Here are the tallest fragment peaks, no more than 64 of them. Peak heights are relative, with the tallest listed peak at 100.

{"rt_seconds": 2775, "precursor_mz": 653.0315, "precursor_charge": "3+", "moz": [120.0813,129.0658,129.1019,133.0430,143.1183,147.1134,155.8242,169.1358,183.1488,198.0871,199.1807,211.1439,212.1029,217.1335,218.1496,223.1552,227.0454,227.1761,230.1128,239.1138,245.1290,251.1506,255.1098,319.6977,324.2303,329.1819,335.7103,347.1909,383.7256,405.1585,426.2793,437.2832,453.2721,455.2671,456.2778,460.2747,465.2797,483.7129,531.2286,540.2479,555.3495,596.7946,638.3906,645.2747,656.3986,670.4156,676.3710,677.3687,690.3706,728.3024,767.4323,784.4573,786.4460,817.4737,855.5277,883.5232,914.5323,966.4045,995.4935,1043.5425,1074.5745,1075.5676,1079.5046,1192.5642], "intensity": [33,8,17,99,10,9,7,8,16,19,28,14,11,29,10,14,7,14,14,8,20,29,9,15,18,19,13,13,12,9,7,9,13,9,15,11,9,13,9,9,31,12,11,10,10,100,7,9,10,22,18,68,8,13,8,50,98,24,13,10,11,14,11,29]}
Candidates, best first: {"KLDVVTQVC[Carbamidomethyl]PFPLIEAK": "very high"}
PTMs: carbamidomethylation on C9 | Theoretical neutral mass: 1956.0754 Da | Share of listed intensity explained: 72% | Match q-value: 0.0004 | Neutral mass: 1956.073 Da | Residues the ladder does not order: K1-V4, P12-L13
Annotation:
- 670.4156: y6
- 133.0430: imm(C(cam))
- 914.5323: y8
- 784.4573: b7
- 883.5232: b8
- 120.0813: imm(F)
- 555.3495: b5
- 217.1335: int. PF-CO
- 199.1807: int. LI-CO
- 245.1290: int. PF
- 329.1819: y3-H2O
- 767.4323: b7-NH3
- 324.2303: int. PLI
- 129.1019: y1-H2O
- 183.1488: int. PL-CO
- 319.6977: b6-H2O^2
- 456.2778: b4
- 227.1761: int. LI
- 230.1128: int. TQ
- 211.1439: int. PL
- 817.4737: y7
- 347.1909: y3
- 453.2721: int. PLIE
- 335.7103: y6^2
- 383.7256: b7-H2O^2
- 638.3906: b6-H2O
- 460.2747: y4
- 212.1029: int. TQ-H2O
- 1074.5745: y9
- 656.3986: b6
- 218.1496: y2
- 1043.5425: b9
- 147.1134: y1
- 455.2671: int. PFPL
- 405.1585: int. C[Carbamidomethyl]PF
- 855.5277: a8

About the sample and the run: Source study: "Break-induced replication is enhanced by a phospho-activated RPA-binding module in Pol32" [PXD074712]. Organisms in this study: Escherichia coli and Saccharomyces cerevisiae. Trx-Pol32 RBM kinase reactions were reduced with TCEP, alkylated with iodoacetamide, desalted, digested with trypsin, cleaned up on C18, with optional TiO2 phosphopeptide enrichment. nanoLC on PepMap Neo C18, Orbitrap Exploris 480 with FAIMS, DDA HCD. Conditions of this sample: material: recombinant Trx-Pol32 RBM (aa 248-264) fusion protein expressed in E. coli; treatment: in vitro kinase reaction with TAP-tagged Cdc5. For digestion, trypsin was used. The peptide ions were fragmented by HCD; the mass spectrometer was Orbitrap Exploris 480.